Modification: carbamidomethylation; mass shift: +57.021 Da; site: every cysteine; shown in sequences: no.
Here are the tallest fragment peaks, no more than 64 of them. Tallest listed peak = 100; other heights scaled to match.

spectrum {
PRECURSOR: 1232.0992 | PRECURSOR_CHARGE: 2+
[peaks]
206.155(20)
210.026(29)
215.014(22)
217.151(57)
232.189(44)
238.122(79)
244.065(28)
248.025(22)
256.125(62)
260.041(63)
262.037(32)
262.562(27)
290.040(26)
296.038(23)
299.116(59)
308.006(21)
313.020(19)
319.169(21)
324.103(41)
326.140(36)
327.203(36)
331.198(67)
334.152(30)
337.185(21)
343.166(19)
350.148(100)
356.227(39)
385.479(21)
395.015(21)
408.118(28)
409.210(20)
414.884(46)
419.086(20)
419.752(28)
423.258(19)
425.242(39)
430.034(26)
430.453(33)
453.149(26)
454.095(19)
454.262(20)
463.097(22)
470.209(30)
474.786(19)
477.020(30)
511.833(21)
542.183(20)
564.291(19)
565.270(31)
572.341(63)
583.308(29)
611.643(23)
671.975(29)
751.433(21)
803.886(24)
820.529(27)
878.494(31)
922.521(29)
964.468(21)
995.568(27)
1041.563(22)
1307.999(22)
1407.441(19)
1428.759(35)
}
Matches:
- WYCYEPLAQQEPVIDPGTVVV | low
Neutral mass: 2462.184 Da
Annotation:
y2 217.15
b2 350.15
y10 995.57

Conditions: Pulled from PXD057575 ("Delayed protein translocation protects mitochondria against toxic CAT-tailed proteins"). The material is from Saccharomyces cerevisiae. The sample: material: cells; treatment: GFP-Trap pull-down of NS-mtGFP; medium: SLac-Ura with 0.5% galactose; time: 20 h growth; extract: on-bead tryptic digest. Peptides were generated by digestion with trypsin. MS/MS acquired on impact II. The peak lists were processed by MaxQuant, which moves fragments of known charge to their 1+ m/z.